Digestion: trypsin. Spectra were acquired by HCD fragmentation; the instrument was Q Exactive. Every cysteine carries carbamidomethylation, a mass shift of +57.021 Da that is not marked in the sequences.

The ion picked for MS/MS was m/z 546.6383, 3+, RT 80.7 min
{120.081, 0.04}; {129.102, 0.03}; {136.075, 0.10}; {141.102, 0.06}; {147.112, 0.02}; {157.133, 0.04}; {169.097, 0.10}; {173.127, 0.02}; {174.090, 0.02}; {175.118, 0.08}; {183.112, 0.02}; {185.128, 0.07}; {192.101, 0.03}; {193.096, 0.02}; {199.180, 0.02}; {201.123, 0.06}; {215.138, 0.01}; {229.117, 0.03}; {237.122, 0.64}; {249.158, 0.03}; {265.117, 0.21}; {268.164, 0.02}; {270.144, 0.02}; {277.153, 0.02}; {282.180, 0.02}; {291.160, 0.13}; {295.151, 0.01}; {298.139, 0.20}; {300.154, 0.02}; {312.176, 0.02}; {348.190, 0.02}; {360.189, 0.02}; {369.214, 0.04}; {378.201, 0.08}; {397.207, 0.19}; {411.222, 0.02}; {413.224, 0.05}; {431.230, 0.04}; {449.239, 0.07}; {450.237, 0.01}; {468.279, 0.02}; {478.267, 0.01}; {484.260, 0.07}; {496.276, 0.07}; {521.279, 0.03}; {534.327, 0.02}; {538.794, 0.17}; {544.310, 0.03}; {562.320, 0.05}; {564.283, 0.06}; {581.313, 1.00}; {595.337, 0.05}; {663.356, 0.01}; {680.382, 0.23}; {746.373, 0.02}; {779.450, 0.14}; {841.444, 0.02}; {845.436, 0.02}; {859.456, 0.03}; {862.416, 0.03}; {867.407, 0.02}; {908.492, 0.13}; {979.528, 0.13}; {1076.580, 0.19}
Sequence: unknown
Precursor neutral mass: 1636.893 Da